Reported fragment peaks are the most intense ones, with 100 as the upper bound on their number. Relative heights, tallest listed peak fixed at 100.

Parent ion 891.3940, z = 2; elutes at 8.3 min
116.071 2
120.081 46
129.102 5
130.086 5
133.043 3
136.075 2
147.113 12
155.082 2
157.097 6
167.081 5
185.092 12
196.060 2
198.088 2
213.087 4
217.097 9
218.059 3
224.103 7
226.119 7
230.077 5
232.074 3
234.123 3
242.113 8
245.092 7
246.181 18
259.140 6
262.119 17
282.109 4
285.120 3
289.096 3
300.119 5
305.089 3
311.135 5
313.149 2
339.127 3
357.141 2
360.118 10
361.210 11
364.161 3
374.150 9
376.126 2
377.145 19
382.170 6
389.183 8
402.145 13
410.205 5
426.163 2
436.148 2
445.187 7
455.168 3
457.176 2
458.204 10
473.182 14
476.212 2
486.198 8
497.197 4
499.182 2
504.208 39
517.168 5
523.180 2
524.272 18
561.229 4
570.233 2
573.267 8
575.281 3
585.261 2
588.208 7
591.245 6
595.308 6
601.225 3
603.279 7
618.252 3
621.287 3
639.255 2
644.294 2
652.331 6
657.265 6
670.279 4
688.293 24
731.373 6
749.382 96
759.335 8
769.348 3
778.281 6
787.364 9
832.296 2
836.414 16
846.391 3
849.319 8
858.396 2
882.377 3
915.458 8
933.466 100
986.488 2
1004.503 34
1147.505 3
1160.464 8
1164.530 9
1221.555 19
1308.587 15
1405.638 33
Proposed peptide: FNDPSGC(+57.02)APSPGAYDVK - 0.99
Mods: carbamidomethylation on C7
Calculated mass: 1780.7726 Da
Intensity explained: 79%
Peak labels:
933.47,y9
749.38,y7
120.08,immonium F
504.21,int. PGAYD
1004.50,y10
1405.64,y14
1221.56,y12
377.15,b3
524.27,y4
246.18,y2
262.12,b2
836.41,y8
1308.59,y13
473.18,int. PSGC(+57.02)A
402.15,int. PSGC(+57.02)
185.09,int. PS
147.11,y1
361.21,y3
360.12,b3-NH3
1164.53,y11
915.46,y9-H2O
573.27,int. PSPGAY
389.18,int. PGAY
242.11,int. PSG
849.32,b8
603.28,int. PGAYDV
224.10,int. PSG-H2O
226.12,int. PGA
245.09,b2-NH3
731.37,y7-H2O
595.31,y5
157.10,int. PS-CO
652.33,y6
778.28,b7
129.10,y1-H2O
230.08,int. ND
300.12,int. DPS
130.09,y1-NH3
410.21,int. PSPGA
167.08,int. PS-H2O
213.09,int. DP
282.11,int. DPS-H2O
561.23,b5
618.25,b6
601.23,b6-NH3
289.10,int. GC(+57.02)A
234.12,a2
305.09,int. SGC(+57.02)
218.06,int. GC(+57.02)
133.04,immonium C(cam)
1147.51,y11-NH3
232.07,int. C(+57.02)A
357.14,int. DPSG
313.15,int. SPGA
986.49,y10-H2O
376.13,int. SGC(+57.02)A
155.08,int. PG
570.23,int. PSGC(+57.02)AP
136.08,immonium Y
457.18,b4-NH3
832.30,b8-NH3

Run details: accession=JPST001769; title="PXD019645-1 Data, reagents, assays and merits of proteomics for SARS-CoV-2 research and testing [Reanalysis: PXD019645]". enzyme=trypsin. The mass spectrometer was Orbitrap Fusion Lumos.